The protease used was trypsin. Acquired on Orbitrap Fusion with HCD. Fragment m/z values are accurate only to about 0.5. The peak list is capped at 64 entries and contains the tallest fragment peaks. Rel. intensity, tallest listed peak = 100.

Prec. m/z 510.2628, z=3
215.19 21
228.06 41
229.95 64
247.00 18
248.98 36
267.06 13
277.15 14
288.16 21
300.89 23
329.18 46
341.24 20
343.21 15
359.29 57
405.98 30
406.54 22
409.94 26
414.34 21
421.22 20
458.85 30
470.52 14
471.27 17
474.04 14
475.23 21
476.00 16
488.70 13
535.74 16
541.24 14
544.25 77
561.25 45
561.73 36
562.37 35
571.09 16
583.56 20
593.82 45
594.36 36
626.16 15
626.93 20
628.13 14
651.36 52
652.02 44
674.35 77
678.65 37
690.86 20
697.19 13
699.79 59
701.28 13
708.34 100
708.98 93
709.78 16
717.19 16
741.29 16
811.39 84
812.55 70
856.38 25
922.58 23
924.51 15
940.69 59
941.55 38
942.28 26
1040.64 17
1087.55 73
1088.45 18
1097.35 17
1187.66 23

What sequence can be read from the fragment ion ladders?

From precursor m/z 510.2628 and charge 3+, the neutral mass comes to 1527.767 Da.

y ions: C-terminus first, starting mass water plus a proton (19.018):
y2 288.16: +269.14 = a gap that fits L/I + R (order open)
y3 359.29: +71.13 = A
y4 474.04: +114.75 = D
y5 561.25: +87.21 = S
y6 674.35: +113.10 = L/I
y7 811.39: +137.04 = H
y8 940.69: +129.30 = E
y9 1087.55: +146.86 = F
Last y ion to MH+: 441.22 = an unread stretch

b ladder, read from the N-terminal end, beginning with a proton (1.007):
b2 228.06: +227.05 = a gap that fits A + R, or K/Q + V, or L/I + N (order open)
b3 343.21: +115.15 = D

b 343.21 plus y 1087.55 differs from the neutral mass plus two protons by 99.02 = V

Combined: [227.05 Da]DVFEHLSDA[269.14 Da]. These steps give only the mass of each gap. I and L are not distinguished.

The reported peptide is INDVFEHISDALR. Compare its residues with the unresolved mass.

227.05 = IN (calculated 227.127)
269.14 = LR (calculated 269.185)
Calculated mass 1527.768 Da; observed 1527.767 Da.

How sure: 0.99
Peaks accounted for: [(228.06, "b(2)"), (288.16, "y(2)"), (341.24, "y(3)-H2O"), (343.21, "b(3)"), (359.29, "y(3)"), (405.98, "y(7) 2+"), (474.04, "y(4)"), (544.25, "y(9) 2+"), (561.25, "y(5)"), (593.82, "y(10) 2+"), (651.36, "y(11) 2+"), (674.35, "y(6)"), (708.34, "y(12) 2+"), (811.39, "y(7)"), (940.69, "y(8)"), (941.55, "y(8) isotope"), (1087.55, "y(9)"), (1088.45, "y(9) isotope")]